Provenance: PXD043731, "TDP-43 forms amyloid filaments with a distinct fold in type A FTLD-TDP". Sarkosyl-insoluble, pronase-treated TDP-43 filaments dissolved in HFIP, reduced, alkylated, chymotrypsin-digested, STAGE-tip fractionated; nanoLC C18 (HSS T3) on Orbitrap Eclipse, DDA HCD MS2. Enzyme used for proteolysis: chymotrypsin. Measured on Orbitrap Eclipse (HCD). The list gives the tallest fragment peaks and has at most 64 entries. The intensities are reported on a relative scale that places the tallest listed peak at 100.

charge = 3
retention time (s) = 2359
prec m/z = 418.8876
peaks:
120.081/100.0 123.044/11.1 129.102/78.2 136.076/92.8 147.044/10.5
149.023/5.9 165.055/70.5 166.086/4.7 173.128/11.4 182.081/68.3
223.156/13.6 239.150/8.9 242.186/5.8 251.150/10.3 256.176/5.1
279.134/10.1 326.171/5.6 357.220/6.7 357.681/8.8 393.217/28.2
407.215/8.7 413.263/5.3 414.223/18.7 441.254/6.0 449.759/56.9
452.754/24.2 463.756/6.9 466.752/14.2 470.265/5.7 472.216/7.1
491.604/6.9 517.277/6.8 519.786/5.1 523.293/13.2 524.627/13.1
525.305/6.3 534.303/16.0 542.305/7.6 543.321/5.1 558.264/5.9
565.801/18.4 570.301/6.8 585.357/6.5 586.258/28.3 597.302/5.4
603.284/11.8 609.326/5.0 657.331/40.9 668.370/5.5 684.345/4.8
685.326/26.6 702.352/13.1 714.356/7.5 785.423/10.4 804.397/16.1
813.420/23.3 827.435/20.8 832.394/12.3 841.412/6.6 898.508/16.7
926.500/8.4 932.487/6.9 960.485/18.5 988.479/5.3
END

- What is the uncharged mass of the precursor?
  The m/z less the proton mass (1.00728), all multiplied by 3, is 1253.641 Da.

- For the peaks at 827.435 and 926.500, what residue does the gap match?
  Observed 99.065, residue mass 99.068, matched to valine (V).

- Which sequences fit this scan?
  IKDEARNVFY (0.98)

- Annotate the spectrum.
  y1 = 182.081, b2 = 242.186, b7 = 827.435, b7++ = 414.223, b8 = 926.500, b8++ = 463.756, a8 = 898.508, internal-ARNV = 441.254, internal-DEAR = 472.216, immonium F = 120.081, immonium Y = 136.076

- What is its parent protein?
  SRC kinase signaling inhibitor 1 (SRCIN1, Q9C0H9), residues 232 to 241.

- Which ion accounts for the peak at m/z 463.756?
  The peak at m/z 463.756 is the ion b8++, which here means the first 8 residues (IKDEARNV), charge 2+.

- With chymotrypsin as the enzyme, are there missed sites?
  Missed sites: 1, after F9.